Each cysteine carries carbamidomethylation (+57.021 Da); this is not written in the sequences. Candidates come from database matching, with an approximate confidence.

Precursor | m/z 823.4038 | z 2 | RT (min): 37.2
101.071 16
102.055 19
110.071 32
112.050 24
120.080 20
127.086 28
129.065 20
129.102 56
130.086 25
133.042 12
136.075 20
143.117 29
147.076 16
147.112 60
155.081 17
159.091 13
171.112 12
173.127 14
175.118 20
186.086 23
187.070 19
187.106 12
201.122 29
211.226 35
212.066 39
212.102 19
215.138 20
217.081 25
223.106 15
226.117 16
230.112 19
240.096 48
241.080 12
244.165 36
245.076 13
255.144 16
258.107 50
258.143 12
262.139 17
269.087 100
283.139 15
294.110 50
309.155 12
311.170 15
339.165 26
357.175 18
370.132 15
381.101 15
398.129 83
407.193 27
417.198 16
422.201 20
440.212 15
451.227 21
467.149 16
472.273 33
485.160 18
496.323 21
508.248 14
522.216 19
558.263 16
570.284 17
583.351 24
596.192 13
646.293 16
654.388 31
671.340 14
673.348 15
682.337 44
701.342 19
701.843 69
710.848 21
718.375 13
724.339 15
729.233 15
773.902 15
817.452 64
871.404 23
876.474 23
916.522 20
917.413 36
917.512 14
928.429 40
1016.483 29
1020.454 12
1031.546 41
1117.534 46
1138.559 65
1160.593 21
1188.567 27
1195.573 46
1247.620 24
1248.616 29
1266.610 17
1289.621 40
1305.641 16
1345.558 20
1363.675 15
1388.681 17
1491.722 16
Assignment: EQVTATVDESNPLDK
Conf.: 99%
Alternative assignments: none
Mods: none | Molecular formula: C68H112N18O29 | Theoretical neutral mass: 1644.7843 Da | Precursor error: +5.3 ppm | Bonds covered: 10 of 14 | Neutral mass: 1644.793 Da | Cleavage: one end was not made by the enzyme
Fragment ions: 101.071: Imm-Q, 102.055: a1, 129.102: y1-H2O, 130.086: y1-NH3, 147.112: y1, 230.112: a2, 240.096: b2-H2O, 241.080: b2-NH3, 258.107: b2, 262.139: y2, 339.165: b3-H2O, 357.175: b3, 440.212: b4-H2O, 472.273: y4, 673.348: y6, 917.413: y8, 1016.483: y9, 1117.534: y10, 1188.567: y11, 1289.621: y12, 1388.681: y13

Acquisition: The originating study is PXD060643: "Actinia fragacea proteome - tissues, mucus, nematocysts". Organism of origin: Actinia fragacea. The sample: extract: SDT buffer protein extract, trypsin digest. Peptides were generated by digestion with trypsin. Acquisition was done on Q Exactive HF.